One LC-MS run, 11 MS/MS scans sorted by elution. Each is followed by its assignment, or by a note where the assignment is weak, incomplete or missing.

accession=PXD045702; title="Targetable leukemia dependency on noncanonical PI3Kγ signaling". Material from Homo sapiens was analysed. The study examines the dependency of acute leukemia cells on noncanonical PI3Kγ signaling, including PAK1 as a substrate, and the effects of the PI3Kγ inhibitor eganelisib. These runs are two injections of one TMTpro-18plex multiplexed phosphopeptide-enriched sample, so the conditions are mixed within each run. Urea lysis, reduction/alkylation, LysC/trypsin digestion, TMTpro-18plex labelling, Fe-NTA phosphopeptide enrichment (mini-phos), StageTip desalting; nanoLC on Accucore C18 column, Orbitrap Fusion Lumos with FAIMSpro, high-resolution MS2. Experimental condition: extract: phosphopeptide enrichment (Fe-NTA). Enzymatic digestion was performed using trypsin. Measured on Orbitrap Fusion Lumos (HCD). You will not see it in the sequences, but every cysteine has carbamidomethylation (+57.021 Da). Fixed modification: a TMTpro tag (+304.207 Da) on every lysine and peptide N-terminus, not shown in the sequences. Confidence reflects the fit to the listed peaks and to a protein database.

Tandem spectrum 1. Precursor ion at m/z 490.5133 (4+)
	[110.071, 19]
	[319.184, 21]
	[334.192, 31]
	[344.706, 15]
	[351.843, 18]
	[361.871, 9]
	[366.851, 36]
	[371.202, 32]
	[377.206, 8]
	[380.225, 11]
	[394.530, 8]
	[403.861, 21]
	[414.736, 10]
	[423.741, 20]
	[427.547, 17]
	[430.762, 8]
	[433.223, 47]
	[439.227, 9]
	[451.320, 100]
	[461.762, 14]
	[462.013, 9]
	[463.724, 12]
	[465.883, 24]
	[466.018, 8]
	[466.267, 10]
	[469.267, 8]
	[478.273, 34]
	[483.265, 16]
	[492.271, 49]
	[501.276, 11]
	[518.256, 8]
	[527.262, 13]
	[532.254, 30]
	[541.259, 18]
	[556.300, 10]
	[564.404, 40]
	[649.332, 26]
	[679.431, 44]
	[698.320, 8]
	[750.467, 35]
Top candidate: RSAS(ph)ASHQADIK (0.70); else RS(ph)ASASHQADIK (0.25)
Protein's organism: Homo sapiens
Labelled peaks (first sequence):
451.320 → y1
564.404 → y2
679.431 → y3
750.467 → y4
541.259 → b7^2
403.861 → b8^3
698.320 → b10^2
465.883 → b10^3
430.762 → y5-H2O^2
344.706 → b4-H3PO4^2
380.225 → b5-H3PO4^2
423.741 → b6-H3PO4^2
463.724 → b6-H2O^2
492.271 → b7-H3PO4^2
532.254 → b7-H2O^2
556.300 → b8-H3PO4^2
649.332 → b10-H3PO4^2
466.018 → prec-H3PO4^4
110.071 → imm. H
466.267 → prec-H3PO4^4 isotope

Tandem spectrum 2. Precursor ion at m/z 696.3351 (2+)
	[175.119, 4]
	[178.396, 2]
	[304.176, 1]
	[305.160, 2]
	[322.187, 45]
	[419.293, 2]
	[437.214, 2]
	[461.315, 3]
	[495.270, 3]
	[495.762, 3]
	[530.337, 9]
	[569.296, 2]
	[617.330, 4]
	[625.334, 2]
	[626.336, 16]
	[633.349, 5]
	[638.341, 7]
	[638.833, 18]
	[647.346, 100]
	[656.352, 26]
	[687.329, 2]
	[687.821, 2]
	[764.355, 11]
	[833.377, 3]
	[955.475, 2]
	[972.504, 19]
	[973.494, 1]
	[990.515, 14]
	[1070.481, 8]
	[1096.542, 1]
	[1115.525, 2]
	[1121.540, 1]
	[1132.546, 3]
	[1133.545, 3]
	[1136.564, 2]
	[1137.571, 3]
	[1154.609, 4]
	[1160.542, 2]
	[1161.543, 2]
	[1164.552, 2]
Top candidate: RS(ph)PTEDFR (0.99)
Formula: C50[13C]7H92N15[15N]2O21P
Mass error: -0.7 ppm
Bonds covered: 5 of 7
Protein's organism: Homo sapiens
Labelled peaks:
175.119 → y1
322.187 → y2
437.214 → y3
764.355 → y6
461.315 → b1
1070.481 → b6
304.176 → y2-H2O
305.160 → y2-NH3
833.377 → y7-H3PO4
530.337 → b2-H3PO4
972.504 → b6-H3PO4
647.346 → prec-H3PO4^2
687.329 → prec-H2O^2
687.821 → prec-NH3^2

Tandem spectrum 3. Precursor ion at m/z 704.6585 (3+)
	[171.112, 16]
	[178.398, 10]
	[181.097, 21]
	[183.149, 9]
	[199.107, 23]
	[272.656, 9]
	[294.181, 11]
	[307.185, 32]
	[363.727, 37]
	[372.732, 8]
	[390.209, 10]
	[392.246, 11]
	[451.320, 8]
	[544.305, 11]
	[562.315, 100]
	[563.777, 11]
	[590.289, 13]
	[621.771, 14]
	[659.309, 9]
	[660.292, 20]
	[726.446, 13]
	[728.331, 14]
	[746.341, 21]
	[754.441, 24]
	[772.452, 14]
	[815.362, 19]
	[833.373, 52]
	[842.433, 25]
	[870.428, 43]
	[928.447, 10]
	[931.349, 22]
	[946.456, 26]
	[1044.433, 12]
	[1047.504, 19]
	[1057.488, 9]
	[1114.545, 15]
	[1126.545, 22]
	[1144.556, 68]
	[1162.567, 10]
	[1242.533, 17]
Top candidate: SST(ph)PLPTISSS(ph)AENTR (0.50); else SS(ph)TPLPTISSS(ph)AENTR (0.45)
Protein's organism: Homo sapiens
Labelled peaks (first sequence):
390.209 → y3
590.289 → y5
931.349 → y8
1044.433 → y9
1242.533 → y11
621.771 → y11^2
392.246 → b1
660.292 → b3
870.428 → b5
659.309 → y6-H3PO4
746.341 → y7-H3PO4
833.373 → y8-H3PO4
946.456 → y9-H3PO4
1047.504 → y10-H3PO4
1144.556 → y11-H3PO4
562.315 → b3-H3PO4
772.452 → b5-H3PO4
842.433 → a5
171.112 → internal PT-CO
181.097 → internal PT-H2O
199.107 → internal PT

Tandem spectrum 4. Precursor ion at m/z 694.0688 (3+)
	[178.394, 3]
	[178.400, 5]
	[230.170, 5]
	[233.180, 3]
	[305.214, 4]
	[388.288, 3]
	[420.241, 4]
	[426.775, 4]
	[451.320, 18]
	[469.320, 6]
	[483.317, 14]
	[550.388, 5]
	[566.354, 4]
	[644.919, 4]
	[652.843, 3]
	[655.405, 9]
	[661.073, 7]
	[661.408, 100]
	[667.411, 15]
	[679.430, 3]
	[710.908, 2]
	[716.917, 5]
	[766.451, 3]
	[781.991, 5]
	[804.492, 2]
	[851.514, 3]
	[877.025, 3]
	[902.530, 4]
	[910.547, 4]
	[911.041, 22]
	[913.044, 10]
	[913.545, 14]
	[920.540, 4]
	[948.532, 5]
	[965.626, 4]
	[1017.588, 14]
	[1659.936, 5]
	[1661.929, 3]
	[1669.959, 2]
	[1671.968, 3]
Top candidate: DKLPS(ph)TAEVK (0.99)
Formula: C71[13C]21H158N15[15N]6O29P
Mass error: +2.3 ppm
Bonds covered: 7 of 9
Protein's organism: Homo sapiens
Labelled peaks:
451.320 → y1
550.388 → y2
679.430 → y3
851.514 → y5
420.241 → b1
426.775 → b2^2
965.626 → b3
483.317 → b3^2
920.540 → y6-H3PO4
1017.588 → y7-H3PO4
781.991 → y9-H3PO4^2
566.354 → b5-H3PO4^2
716.917 → b8-H3PO4^2
766.451 → b9-H3PO4^2
661.408 → prec-H3PO4^3
305.214 → whole tag

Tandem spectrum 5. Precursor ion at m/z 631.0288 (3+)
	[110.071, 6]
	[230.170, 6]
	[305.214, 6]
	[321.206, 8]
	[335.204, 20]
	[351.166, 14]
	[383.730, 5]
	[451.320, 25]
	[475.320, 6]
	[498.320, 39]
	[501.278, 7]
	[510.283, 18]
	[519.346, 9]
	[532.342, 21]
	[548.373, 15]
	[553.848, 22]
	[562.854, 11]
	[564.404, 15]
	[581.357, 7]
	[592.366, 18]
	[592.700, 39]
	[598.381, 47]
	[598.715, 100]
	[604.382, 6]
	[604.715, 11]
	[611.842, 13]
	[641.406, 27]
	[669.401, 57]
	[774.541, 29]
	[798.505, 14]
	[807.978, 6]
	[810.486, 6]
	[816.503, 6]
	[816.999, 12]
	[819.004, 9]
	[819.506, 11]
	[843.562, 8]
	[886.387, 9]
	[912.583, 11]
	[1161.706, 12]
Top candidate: GLGHPPSS(ph)PLLK (0.90); else GLGHPPS(ph)SPLLK (0.10)
Formula: C71[13C]14H142N17[15N]4O24P
Mass error: +1.1 ppm
Bonds covered: 7 of 11
Protein's organism: Homo sapiens
Labelled peaks (first sequence):
451.320 → y1
564.404 → y2
774.541 → y4
611.842 → y8^2
475.320 → b2
532.342 → b3
669.401 → b4
335.204 → b4^2
383.730 → b5^2
843.562 → y5-H3PO4
562.854 → y8-H3PO4^2
510.283 → b8-H3PO4^2
641.406 → a4
110.071 → imm. H
305.214 → whole tag

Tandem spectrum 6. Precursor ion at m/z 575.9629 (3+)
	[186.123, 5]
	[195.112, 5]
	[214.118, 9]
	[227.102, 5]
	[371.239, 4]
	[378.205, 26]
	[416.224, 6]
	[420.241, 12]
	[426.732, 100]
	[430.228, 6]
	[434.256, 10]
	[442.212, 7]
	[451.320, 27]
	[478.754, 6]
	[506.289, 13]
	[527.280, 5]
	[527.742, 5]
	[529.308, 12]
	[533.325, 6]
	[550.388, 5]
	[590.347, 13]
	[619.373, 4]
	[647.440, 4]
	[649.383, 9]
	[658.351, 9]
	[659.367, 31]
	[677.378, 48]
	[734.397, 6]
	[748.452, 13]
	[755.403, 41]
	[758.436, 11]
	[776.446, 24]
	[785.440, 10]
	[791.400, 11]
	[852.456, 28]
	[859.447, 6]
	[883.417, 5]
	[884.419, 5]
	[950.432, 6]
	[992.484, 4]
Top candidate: DLGSVPPELTAS(ph)R (0.70); else DLGSVPPELT(ph)ASR (0.25)
Protein's organism: Homo sapiens
Labelled peaks (first sequence):
950.432 → y8
420.241 → b1
533.325 → b2
590.347 → b3
677.378 → b4
776.446 → b5
416.224 → y4-H3PO4
529.308 → y5-H3PO4
658.351 → y6-H3PO4
755.403 → y7-H3PO4
378.205 → y7-H3PO4^2
852.456 → y8-H3PO4
426.732 → y8-H3PO4^2
659.367 → b4-H2O
758.436 → b5-H2O
649.383 → a4
748.452 → a5
195.112 → internal PP
227.102 → internal PE

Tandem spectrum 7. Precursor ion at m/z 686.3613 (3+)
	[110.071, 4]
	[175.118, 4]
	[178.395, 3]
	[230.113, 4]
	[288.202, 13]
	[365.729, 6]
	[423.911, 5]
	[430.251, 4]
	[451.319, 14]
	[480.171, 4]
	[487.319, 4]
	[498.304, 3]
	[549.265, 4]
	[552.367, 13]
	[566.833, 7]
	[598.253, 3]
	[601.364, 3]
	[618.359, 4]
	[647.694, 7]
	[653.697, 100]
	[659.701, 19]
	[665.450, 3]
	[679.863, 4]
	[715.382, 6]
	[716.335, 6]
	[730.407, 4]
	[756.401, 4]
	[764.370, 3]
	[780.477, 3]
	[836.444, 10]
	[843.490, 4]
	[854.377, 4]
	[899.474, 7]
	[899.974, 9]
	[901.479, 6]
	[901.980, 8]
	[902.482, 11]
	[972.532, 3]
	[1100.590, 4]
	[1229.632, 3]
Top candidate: SRLS(ph)EQELEALELR (0.90); else S(ph)RLSEQELEALELR (0.05)
Formula: C78[13C]7H147N22[15N]2O32P
Mass error: +4.6 ppm
Bonds covered: 9 of 13
Protein's organism: Homo sapiens
Labelled peaks (first sequence):
175.118 → y1
288.202 → y2
601.364 → y5
730.407 → y6
843.490 → y7
972.532 → y8
1100.590 → y9
1229.632 → y10
764.370 → b10^2
365.729 → b4-H3PO4^2
430.251 → b5-H3PO4^2
679.863 → b9-H3PO4^2
715.382 → b10-H3PO4^2
836.444 → b12-H3PO4^2
653.697 → prec-H3PO4^3

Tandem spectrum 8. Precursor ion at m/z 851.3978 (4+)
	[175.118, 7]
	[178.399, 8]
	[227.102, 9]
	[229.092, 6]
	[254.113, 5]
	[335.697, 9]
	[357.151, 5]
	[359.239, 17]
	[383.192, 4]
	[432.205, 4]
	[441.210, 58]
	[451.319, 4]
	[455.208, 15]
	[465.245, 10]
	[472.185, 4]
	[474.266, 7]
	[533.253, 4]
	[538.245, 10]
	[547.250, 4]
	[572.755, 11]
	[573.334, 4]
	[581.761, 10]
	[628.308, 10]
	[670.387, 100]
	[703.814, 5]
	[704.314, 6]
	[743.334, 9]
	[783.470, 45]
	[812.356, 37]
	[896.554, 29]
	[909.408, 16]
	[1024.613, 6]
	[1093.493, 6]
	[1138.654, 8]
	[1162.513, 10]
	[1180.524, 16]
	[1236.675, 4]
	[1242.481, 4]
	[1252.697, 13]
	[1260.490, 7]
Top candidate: CYDS(ph)PPSSPEMNNSSINNQLLPVDAIR (0.99)
Formula: C134[13C]7H226N37[15N]2O52PS2
Mass error: +0.8 ppm
Bonds covered: 13 of 26
Protein's organism: Homo sapiens
Labelled peaks:
175.118 → y1
359.239 → y3
474.266 → y4
573.334 → y5
670.387 → y6
335.697 → y6^2
783.470 → y7
896.554 → y8
1024.613 → y9
1138.654 → y10
1252.697 → y11
465.245 → b1
628.308 → b2
743.334 → b3
812.356 → b4-H3PO4
909.408 → b5-H3PO4
1093.493 → b7-H3PO4
1180.524 → b8-H3PO4
1260.490 → b8-H2O
227.102 → internal PE
229.092 → internal NN
357.151 → internal NNQ
383.192 → internal PVDA
472.185 → internal PEMN

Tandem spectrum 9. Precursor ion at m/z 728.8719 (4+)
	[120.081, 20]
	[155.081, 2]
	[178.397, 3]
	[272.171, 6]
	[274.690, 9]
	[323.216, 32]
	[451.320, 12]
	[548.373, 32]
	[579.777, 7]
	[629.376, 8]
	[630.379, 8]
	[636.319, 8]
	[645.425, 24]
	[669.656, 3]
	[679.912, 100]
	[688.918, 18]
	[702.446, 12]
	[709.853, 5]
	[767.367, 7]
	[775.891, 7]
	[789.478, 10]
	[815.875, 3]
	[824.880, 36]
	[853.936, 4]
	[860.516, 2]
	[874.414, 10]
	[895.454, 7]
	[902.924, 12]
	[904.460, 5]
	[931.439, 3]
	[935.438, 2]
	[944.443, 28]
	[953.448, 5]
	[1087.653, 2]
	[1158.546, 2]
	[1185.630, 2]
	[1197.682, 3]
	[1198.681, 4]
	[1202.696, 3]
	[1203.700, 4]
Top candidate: SSRS(ph)QLDLFDDVGTFASGPPK (0.45); else SS(ph)RSQLDLFDDVGTFASGPPK (0.35); else S(ph)SRSQLDLFDDVGTFASGPPK (0.15)
Protein's organism: Homo sapiens
Labelled peaks (first sequence):
451.320 → y1
548.373 → y2
274.690 → y2^2
645.425 → y3
323.216 → y3^2
702.446 → y4
789.478 → y5
860.516 → y6
1158.546 → b7
579.777 → b7^2
636.319 → b8^2
709.853 → b9^2
767.367 → b10^2
824.880 → b11^2
874.414 → b12^2
902.924 → b13^2
953.448 → b14^2
775.891 → b11-H3PO4^2
815.875 → b11-H2O^2
853.936 → b13-H3PO4^2
904.460 → b14-H3PO4^2
944.443 → b14-H2O^2
155.081 → internal GP
120.081 → imm. F

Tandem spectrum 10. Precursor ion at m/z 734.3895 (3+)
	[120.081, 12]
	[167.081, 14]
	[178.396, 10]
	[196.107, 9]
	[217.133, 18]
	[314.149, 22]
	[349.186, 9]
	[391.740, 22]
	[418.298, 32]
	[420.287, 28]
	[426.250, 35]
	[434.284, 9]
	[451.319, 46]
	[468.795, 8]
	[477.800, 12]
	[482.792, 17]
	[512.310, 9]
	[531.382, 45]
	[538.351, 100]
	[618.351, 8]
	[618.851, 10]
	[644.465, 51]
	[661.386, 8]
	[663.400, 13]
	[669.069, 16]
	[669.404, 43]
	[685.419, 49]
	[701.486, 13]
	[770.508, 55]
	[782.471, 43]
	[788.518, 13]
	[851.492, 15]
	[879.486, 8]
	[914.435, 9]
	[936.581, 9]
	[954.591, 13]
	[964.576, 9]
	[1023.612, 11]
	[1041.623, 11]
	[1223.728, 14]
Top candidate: LLLGS(ph)PSSLS(ph)PFSK (0.90); else LLLGSPS(ph)SLS(ph)PFSK (0.10)
Formula: C82[13C]14H161N17[15N]4O32P2
Mass error: +1.1 ppm
Bonds covered: 8 of 13
Protein's organism: Homo sapiens
Labelled peaks (first sequence):
451.319 → y1
538.351 → y2
685.419 → y3
782.471 → y4
391.740 → y4^2
418.298 → b1
531.382 → b2
644.465 → b3
701.486 → b4
851.492 → y5-H3PO4
426.250 → y5-H3PO4^2
964.576 → y6-H3PO4
482.792 → y6-H3PO4^2
618.351 → y9-H3PO4^2
770.508 → b5-H3PO4
954.591 → b7-H3PO4
1041.623 → b8-H3PO4
120.081 → imm. F
618.851 → y9-H3PO4^2 isotope

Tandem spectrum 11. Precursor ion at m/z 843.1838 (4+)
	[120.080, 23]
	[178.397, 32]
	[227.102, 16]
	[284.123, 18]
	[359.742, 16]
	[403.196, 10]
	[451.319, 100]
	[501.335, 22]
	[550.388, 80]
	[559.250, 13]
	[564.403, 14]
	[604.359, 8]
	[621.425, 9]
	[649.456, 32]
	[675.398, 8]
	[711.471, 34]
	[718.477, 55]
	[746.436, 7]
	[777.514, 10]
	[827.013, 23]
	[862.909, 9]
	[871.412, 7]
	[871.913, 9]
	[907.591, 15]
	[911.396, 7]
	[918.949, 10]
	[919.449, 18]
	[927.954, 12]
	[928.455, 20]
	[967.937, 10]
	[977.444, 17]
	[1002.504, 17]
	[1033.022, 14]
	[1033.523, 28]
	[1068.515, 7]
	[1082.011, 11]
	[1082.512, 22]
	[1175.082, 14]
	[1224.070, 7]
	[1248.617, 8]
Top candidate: EGLAES(ph)EPMICHTLPLPEGFQVVK (0.70); else EGLAESEPMICHT(ph)LPLPEGFQVVK (0.20)
Protein's organism: Homo sapiens
Labelled peaks (first sequence):
451.319 → y1
550.388 → y2
649.456 → y3
777.514 → y4
604.359 → b3
675.398 → b4
1082.011 → b16^2
1002.504 → b7-H3PO4
871.412 → b13-H3PO4^2
911.396 → b13-H2O^2
927.954 → b14-H3PO4^2
967.937 → b14-H2O^2
1033.022 → b16-H3PO4^2
227.102 → internal EP
284.123 → internal PEG
559.250 → internal PEGFQ
120.080 → imm. F
871.913 → b13-H3PO4^2 isotope
928.455 → b14-H3PO4^2 isotope
1033.523 → b16-H3PO4^2 isotope
1082.512 → b16^2 isotope